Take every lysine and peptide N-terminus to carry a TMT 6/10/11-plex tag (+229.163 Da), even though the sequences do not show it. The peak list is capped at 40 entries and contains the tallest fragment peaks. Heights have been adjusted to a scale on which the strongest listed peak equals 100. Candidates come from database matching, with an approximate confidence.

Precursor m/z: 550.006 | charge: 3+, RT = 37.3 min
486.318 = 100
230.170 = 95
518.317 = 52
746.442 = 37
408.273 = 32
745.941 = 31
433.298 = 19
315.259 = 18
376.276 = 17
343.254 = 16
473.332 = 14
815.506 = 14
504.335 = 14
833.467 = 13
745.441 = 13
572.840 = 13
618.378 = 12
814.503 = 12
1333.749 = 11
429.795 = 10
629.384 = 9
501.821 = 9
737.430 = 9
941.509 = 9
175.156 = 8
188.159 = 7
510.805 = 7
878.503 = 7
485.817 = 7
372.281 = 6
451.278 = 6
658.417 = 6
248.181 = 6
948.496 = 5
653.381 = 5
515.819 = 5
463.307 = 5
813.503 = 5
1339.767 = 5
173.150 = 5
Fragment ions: 376.276 -> y1+ +K, 433.298 -> y2+ +G, 504.335 -> y3+ +A, 618.378 -> y4+ +N, 746.442 -> y5+ +Q, 833.467 -> y6+ +S, 948.496 -> y7+ +D, 653.381 -> y8++ +K, 343.254 -> b1+ +I, 408.273 -> b3++ +KD, 515.819 -> b5++ +SQ, 572.840 -> b6++ +N, 315.259 -> a1+, 230.170 -> tag ion
Likeliest peptide: IKDSQNAGK
Estimated confidence: 99%
Competing matches: none close
Modified residues: only the fixed ones
Matched intensity: 45%
Bonds covered: 8 of 8
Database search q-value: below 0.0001
Protein's organism: Homo sapiens
Measured neutral mass: 1646.996 Da

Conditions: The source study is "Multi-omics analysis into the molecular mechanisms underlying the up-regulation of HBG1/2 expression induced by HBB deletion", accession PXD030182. The material is from Homo sapiens. Sample conditions: strain: HUDEP2; material: cells; mixed conditions: wild type and HBB knockout. The sample was digested using trypsin. The instrument in this experiment was LTQ Orbitrap; ions were fragmented by HCD.